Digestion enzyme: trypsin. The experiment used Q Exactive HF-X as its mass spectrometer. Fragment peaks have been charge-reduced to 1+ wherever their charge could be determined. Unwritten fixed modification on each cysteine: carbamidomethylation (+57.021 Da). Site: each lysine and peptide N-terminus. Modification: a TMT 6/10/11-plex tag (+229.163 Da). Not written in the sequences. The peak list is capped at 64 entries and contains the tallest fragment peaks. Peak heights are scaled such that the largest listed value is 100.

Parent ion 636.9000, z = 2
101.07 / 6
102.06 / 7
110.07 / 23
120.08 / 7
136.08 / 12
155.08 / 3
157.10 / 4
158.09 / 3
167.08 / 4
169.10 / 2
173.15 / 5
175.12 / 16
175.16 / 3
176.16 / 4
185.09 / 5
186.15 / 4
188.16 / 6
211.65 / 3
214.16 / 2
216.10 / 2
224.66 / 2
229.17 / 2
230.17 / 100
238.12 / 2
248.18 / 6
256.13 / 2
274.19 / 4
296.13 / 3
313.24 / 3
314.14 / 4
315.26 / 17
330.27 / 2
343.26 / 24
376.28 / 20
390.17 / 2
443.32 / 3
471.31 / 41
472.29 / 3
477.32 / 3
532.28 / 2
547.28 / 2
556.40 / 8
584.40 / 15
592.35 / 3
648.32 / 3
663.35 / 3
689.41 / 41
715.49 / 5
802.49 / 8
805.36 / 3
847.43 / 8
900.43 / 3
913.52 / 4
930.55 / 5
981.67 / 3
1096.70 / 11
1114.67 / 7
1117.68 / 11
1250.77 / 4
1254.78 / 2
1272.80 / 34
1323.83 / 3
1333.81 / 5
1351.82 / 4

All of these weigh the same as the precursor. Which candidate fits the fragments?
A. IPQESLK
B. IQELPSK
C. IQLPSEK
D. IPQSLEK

Answer: C (IQLPSEK).

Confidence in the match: 98%
Ions assigned:
y1 +K	376.28
y3 +SE	592.35
y4 +P	689.41
y5 +L	802.49
y6 +Q	930.55
b1 +I	343.26
b2 +Q	471.31
b3 +L	584.40
y6-NH3	913.52
a1	315.26
a2	443.32
a3	556.40
prec	1272.80
internal PSE-H2O	296.13
internal PSE	314.14
Imm-Q	101.07
Imm-E	102.06
intact tag	230.17